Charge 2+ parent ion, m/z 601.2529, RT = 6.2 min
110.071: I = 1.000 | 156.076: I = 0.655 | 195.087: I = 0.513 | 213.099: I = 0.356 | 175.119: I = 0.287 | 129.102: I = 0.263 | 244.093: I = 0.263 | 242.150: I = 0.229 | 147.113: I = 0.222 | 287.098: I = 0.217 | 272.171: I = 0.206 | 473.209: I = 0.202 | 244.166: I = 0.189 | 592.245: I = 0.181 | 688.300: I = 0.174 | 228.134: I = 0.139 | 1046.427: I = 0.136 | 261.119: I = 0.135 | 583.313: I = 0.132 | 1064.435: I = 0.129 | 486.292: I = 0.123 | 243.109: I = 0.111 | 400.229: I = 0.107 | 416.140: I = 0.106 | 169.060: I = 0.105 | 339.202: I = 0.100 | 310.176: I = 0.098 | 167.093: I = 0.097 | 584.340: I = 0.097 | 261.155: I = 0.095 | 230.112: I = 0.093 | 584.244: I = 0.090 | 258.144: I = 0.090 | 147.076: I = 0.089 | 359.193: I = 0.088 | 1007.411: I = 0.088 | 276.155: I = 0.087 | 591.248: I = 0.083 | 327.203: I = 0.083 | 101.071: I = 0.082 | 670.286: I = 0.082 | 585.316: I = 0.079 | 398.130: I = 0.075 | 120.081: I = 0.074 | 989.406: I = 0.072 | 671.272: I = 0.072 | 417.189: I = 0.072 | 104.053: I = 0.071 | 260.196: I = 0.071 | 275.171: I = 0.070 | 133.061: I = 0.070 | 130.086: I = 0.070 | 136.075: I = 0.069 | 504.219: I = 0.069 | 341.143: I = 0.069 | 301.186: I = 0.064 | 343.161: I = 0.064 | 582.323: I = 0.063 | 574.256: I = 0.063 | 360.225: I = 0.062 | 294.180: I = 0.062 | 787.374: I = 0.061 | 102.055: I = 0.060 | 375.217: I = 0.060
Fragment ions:
ion	m/z
y1 +H	156.076
y2 +G	213.099
y4 +GF	417.189
y5 +S	504.219
y6 +S	591.248
y11	1007.411
y12 +G	1064.435
b2 +HG	195.087
b11	989.406
b12 +G	1046.427
a2	167.093
prec-H2O++	592.245
imm. Q	101.071
imm. H	110.071
imm. F	120.081
Best candidate: HGSGSGQSSGFGH
Conf.: 99%
Lower-ranked matches: none in contention
Modified residues: none | Elemental formula: C48H68N18O19 | Precursor mass error: +0.4 ppm | Protein match: Hornerin (HRNR, Q86YZ3) | Neutral mass: 1200.491 Da | Order not shown by the fragments: S3-Q7, G10-F11

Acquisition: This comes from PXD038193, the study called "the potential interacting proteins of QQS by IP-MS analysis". This sample is of Arabidopsis thaliana origin. Sample details: material: anthers; time: flower stage 12-15; genotype: wild type; extract: anti-FLAG immunoprecipitation. Enzyme: trypsin. Setup: LTQ, HCD.